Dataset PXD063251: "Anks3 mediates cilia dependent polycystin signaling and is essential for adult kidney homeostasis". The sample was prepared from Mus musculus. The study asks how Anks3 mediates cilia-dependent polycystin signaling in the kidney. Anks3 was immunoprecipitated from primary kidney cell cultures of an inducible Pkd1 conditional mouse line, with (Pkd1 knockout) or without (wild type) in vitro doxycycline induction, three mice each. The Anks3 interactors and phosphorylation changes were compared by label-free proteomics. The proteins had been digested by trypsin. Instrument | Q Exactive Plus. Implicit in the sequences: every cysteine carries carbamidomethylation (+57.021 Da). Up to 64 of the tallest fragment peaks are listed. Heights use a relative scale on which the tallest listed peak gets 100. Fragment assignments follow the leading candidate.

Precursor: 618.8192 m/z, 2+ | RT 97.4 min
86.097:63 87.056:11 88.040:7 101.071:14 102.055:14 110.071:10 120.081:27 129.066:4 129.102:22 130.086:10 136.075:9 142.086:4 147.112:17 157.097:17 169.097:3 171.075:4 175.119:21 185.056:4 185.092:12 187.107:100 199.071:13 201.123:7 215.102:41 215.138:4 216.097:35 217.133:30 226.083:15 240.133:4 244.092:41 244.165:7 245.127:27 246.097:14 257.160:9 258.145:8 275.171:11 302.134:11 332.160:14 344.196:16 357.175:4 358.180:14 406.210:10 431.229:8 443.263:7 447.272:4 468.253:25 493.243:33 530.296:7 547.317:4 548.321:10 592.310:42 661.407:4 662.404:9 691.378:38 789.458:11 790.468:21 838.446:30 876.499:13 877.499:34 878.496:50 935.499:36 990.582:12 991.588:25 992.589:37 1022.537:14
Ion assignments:
mz,ion
187.107,a2
592.310,y5
215.102,b2
691.378,y6
935.499,y8
493.243,y4
838.446,y7
120.081,imm(F)
468.253,y8(2+)
129.102,y1-H2O
147.112,y1
344.196,PFV internal
1022.537,y9
332.160,SPF internal
101.071,imm(Q)
275.171,y2
302.134,b3
406.210,y3
130.086,y1-NH3
257.160,y2-H2O
431.229,VSPF internal
258.145,y2-NH3
88.040,a1
530.296,PFVVS internal
443.263,PFVV internal
Proposed peptides:
#1 DVSPFVVSMQK	0.99
Chemical formula: C55H89N13O17S
Calculated monoisotopic mass: 1235.6220 Da
Precursor error: +1.5 ppm
Share of listed intensity explained: 47%
Cleavages seen: 9 of 10
Protein: SANT and BTB domain regulator of class switch recombination (Sanbr, Q68FF0)
Location: 617-627